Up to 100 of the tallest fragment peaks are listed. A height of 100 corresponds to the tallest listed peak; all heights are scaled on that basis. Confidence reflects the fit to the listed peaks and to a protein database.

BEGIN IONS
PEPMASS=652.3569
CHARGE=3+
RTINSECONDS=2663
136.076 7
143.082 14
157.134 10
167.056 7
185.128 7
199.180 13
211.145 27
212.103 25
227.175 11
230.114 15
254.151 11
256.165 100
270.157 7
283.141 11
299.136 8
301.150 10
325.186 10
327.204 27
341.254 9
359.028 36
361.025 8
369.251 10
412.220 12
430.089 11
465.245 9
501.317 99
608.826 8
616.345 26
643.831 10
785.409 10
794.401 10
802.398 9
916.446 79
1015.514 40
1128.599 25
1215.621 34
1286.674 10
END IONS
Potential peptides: {"AALLAASAASLVNADDPKTR": 0.99}
Modifications: none; Molecular formula: C83H143N25O29; Cleavages seen: 11 of 19; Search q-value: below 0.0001; Species: Caulobacter vibrioides; Measured neutral mass: 1954.049 Da; Residues whose order the peaks leave open: A5-A8, A14-D15, P17-R20
Peak labels: 501.317 (y4) | 616.345 (y5) | 802.398 (y7) | 916.446 (y8) | 1015.514 (y9) | 1128.599 (y10) | 1215.621 (y11) | 1286.674 (y12) | 643.831 (y12++) | 143.082 (b2) | 256.165 (b3) | 369.251 (b4) | 785.409 (y16-NH3++) | 341.254 (a4) | 157.134 (int. AL-CO) | 185.128 (int. AL) | 199.180 (int. LL-CO) | 212.103 (int. AAS-H2O) | 227.175 (int. LL) | 230.114 (int. AAS) | 301.150 (int. AASA) | 327.204 (int. LVN)

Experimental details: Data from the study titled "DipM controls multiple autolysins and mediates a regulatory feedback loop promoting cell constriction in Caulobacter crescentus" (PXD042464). Origin (species): Caulobacter vibrioides. Sample details: strain: NA1000 derivative; material: cells; extract: anti-FLAG co-immunoprecipitation after formaldehyde crosslinking. The enzyme used for digestion was trypsin. Instrument used: Q Exactive Plus. Fragmentation used: HCD.